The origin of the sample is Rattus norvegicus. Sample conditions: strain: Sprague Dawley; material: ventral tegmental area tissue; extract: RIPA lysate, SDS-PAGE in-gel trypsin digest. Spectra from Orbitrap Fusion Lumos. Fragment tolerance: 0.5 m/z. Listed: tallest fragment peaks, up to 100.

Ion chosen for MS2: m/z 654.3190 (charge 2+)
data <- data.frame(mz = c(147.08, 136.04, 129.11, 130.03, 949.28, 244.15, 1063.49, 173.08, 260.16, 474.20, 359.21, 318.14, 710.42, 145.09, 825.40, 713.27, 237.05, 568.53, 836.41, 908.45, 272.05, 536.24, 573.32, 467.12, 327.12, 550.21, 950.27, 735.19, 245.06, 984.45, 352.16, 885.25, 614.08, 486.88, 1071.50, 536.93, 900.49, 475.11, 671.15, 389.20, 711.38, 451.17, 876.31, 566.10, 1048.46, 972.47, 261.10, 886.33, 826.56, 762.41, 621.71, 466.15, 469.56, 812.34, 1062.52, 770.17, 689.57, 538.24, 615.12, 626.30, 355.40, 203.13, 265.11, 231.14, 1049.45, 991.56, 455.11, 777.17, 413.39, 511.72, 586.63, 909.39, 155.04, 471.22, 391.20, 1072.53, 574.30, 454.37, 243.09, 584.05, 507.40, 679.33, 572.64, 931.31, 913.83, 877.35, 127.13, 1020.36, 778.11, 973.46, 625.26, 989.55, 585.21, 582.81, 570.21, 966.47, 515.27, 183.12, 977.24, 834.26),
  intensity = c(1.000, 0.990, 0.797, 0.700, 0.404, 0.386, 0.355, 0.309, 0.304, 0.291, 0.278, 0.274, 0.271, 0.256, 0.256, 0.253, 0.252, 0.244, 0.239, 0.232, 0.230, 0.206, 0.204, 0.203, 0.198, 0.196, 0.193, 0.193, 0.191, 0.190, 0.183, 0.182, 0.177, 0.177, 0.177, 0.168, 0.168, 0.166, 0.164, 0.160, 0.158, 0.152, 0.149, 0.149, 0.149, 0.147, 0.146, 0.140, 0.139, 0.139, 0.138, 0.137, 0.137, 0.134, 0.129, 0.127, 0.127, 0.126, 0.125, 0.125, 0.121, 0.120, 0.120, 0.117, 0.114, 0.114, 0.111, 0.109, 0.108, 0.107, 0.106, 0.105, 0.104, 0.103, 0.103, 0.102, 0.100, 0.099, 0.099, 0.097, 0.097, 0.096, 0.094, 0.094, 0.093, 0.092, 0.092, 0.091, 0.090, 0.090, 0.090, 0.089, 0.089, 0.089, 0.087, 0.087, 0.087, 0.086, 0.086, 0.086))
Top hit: ATYM(+15.99)DHVDVIK
How sure: very strong
Error: +0.5 ppm
Protein: Outer kinetochore KNL1 complex subunit ZWINT (Zwint, Q8VIL3)
Protein positions: 123-133
Organism: Rattus norvegicus
Neutral mass: 1306.623 Da
Order taken from the database: A1-T2
Marked peaks: y1-H2O = 129.11 | immonium Y = 136.04 | a2 = 145.09 | y1 = 147.08 | b2-H2O = 155.04 | b2 = 173.08 | y2-NH3 = 243.09 | y2 = 260.16 | b3-H2O = 318.14 | y3 = 359.21 | y7^2 = 413.39 | y4 = 474.20 | y8^2 = 486.88 | y5 = 573.32 | y5 M+1 = 574.30 | y6 = 710.42 | y6 M+1 = 711.38 | b6 = 735.19 | y7 = 825.40 | y7 M+1 = 826.56 | b7 = 834.26 | b8-H2O = 931.31 | b8 = 949.28 | b8 M+1 = 950.27 | y8 = 972.47 | y8 M+1 = 973.46 | b9 = 1048.46 | b9 M+1 = 1049.45